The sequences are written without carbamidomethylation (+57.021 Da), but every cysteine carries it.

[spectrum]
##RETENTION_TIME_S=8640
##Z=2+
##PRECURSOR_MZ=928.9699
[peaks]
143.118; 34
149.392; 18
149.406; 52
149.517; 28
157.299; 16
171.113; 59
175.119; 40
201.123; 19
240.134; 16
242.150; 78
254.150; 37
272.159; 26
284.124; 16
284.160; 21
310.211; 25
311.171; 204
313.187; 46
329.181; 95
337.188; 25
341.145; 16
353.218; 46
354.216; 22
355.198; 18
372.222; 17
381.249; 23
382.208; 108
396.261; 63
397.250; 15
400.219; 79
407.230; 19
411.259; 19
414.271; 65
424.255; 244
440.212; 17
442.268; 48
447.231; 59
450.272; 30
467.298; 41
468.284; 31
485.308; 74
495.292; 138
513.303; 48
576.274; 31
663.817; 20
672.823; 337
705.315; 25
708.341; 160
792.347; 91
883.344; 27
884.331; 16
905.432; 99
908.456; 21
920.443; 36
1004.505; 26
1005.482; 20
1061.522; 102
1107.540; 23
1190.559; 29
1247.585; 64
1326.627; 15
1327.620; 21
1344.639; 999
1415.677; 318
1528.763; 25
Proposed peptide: GLASIAPGEGVLSEEGSQR (prob. 0.99)
Modified residues: none; Precursor mass error: -1.3 ppm; Bonds covered: 15 of 18; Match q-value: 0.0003; Observed mass: 1855.925 Da; Residues the ladder does not order: G1-L2, G16-Q18
Peak labels: {"a2": 143.118, "b2": 171.113, "y1": 175.119, "int. SI": 201.123, "b3": 242.150, "int. LAS-H2O": 254.150, "int. LAS": 272.159, "int. PGE": 284.124, "b4-H2O": 311.171, "b4": 329.181, "int. PGEG": 341.145, "a5": 414.271, "b5-H2O": 424.255, "int. PGEGV": 440.212, "b5": 442.268, "y4": 447.231, "a6": 485.308, "b6-H2O": 495.292, "b6": 513.303, "y5": 576.274, "y13-H2O²⁺": 663.817, "y13²⁺": 672.823, "y6": 705.315, "y14²⁺": 708.341, "y7": 792.347, "y8": 905.432, "y9": 1004.505, "y10": 1061.522, "y11": 1190.559, "y12": 1247.585, "y13-H2O": 1326.627, "y13-NH3": 1327.620, "y13": 1344.639, "y14": 1415.677, "y15": 1528.763}

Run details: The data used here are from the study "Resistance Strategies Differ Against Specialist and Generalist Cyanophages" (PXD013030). Conditions of this sample: organism: Synechococcus; treatment: cyanophage infection. Protein cleavage by trypsin. MS/MS on Q Exactive, fragmentation by HCD.